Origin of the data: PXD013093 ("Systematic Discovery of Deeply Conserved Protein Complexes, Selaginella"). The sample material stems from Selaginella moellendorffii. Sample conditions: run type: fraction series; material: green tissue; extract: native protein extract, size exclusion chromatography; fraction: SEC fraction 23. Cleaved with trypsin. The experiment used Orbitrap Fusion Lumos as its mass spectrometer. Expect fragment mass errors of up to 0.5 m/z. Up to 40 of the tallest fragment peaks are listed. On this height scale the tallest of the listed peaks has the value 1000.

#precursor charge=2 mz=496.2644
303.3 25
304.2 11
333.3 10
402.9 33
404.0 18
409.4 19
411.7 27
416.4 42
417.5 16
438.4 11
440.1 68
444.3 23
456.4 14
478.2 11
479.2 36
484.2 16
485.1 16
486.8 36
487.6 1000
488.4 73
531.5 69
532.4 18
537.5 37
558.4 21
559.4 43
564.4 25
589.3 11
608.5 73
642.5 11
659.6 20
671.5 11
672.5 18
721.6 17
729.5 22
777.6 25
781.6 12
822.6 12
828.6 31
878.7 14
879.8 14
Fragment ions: 303.3 (y3 +GVK), 416.4 (y4 +L), 531.5 (y5 +D), 444.3 (b4-NH3), 558.4 (b5-H2O), 559.4 (b5-NH3), 729.5 (b7-NH3), 828.6 (b8-NH3), 487.6 (precursor-H2O 2+), 417.5 (y4 isotope), 532.4 (y5 isotope)
Assignment: QGFQDLGVK [0.99]
Theoretical neutral mass: 990.5134 Da
Bonds covered: 3 of 8
Protein match: IMP dehydrogenase/GMP reductase domain-containing protein (SELMODRAFT_165452, D8QUP9)
Position in protein: 341-349
Measured neutral mass: 990.514 Da